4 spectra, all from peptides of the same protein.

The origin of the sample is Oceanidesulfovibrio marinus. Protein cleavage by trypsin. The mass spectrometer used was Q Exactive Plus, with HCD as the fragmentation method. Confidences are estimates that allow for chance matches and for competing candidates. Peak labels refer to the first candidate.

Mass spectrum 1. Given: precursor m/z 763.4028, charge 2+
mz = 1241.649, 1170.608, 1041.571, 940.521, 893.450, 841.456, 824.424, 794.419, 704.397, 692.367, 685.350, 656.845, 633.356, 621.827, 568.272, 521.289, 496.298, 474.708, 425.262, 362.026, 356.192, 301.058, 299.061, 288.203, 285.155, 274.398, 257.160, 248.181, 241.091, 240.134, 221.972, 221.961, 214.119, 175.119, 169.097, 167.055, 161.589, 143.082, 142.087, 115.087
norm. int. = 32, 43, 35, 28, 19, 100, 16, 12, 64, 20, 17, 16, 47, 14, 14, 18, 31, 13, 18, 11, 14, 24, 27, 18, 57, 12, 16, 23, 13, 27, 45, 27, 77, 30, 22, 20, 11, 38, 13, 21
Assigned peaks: [(175.119, "y1+"), (288.203, "y2+"), (425.262, "y3+"), (496.298, "y4+"), (633.356, "y5+"), (704.397, "y6+"), (841.456, "y7+"), (940.521, "y8+"), (1041.571, "y9+"), (521.289, "y9++"), (1170.608, "y10+"), (1241.649, "y11+"), (656.845, "y12++"), (692.367, "y13++"), (143.082, "b2+"), (214.119, "b3+"), (285.155, "b4+"), (356.192, "b5+"), (685.350, "b8+"), (893.450, "b10+"), (824.424, "y7-NH3+"), (568.272, "b7-H2O+"), (115.087, "a2+"), (257.160, "a4+")]
Shortlist:
1. AAAAAETVHAHAHLR, 99%

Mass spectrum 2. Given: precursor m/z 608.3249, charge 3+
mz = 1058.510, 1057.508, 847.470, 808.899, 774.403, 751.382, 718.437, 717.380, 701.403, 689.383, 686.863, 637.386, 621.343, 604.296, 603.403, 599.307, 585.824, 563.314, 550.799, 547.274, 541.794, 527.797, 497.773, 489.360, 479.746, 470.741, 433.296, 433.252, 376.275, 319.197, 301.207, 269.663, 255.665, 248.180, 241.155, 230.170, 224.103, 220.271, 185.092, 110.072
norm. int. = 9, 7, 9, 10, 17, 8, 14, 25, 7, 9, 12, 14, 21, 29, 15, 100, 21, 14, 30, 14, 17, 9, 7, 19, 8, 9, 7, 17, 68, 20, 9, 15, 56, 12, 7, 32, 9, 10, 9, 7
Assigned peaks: [(376.275, "y1+"), (489.360, "y2+"), (603.403, "y3+"), (847.470, "y5+"), (301.207, "b1+"), (547.274, "b3+"), (604.296, "b4+"), (717.380, "b5+"), (774.403, "b6+"), (701.403, "y4-NH3+"), (689.383, "a5+"), (230.170, "tag ion")]
Shortlist:
1. [+229.1629]-AMN[+0.9840]GIGTTEDNLK[+229.1629], 98%

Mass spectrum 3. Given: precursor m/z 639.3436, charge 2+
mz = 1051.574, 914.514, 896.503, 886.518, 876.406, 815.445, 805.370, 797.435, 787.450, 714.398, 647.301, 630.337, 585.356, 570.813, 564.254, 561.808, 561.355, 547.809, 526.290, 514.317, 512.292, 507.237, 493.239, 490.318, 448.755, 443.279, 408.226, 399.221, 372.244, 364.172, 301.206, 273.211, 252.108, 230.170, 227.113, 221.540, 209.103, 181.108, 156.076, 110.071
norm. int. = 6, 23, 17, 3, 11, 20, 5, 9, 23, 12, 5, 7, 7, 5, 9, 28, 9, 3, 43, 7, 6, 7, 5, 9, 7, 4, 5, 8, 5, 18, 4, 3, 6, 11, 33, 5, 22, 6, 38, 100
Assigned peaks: [(156.076, "y1+"), (227.113, "y2+"), (364.172, "y3+"), (301.206, "b1+"), (372.244, "b2+"), (443.279, "b3+"), (514.317, "b4+"), (585.356, "b5+"), (714.398, "b6+"), (815.445, "b7+"), (914.514, "b8+"), (1051.574, "b9+"), (526.290, "b9++"), (561.808, "b10++"), (209.103, "y2-H2O+"), (797.435, "b7-H2O+"), (896.503, "b8-H2O+"), (273.211, "a1+"), (787.450, "a7+"), (886.518, "a8+"), (630.337, "p-H2O++"), (110.071, "immonium H"), (230.170, "tag ion")]
Shortlist:
1. [+229.1629]-AAAAAETVHAH, 99%

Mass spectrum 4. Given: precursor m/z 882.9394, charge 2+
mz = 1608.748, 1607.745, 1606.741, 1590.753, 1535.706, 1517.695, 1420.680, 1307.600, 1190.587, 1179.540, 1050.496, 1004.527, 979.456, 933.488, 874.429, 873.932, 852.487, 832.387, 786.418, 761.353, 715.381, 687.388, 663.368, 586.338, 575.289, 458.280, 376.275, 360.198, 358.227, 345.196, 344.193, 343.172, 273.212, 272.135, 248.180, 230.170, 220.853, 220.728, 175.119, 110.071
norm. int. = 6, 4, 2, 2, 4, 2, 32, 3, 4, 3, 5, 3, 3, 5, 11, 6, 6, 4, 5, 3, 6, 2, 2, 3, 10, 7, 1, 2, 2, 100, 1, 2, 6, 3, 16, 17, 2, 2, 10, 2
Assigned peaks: [(175.119, "y1+"), (360.198, "y3+"), (575.289, "y5+"), (761.353, "y7+"), (832.387, "y8+"), (979.456, "y9+"), (1050.496, "y10+"), (1179.540, "y11+"), (1307.600, "y12+"), (1420.680, "y13+"), (345.196, "b1+"), (458.280, "b2+"), (586.338, "b3+"), (715.381, "b4+"), (786.418, "b5+"), (933.488, "b6+"), (1004.527, "b7+"), (1190.587, "b9+"), (1590.753, "b13+"), (272.135, "y2-NH3+"), (343.172, "y3-NH3+"), (687.388, "a4+"), (873.932, "p-H2O++"), (874.429, "p-NH3++"), (230.170, "tag ion")]
Shortlist:
1. [+229.1629]-N[+0.9840]LQEAFAGESQANR, 99%

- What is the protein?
  Rubrerythrin family protein (DQK91_17010, A0A6P1ZDZ5).

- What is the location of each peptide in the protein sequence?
  NLQEAFAGESQANR (7-20), AAAAAETVHAH (43-53), AAAAAETVHAHAHLR (43-57), AMNGIGTTEDNLK (58-70).

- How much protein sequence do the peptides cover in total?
  Of the 164 residues in the protein, the peptides cover 42, or 26%.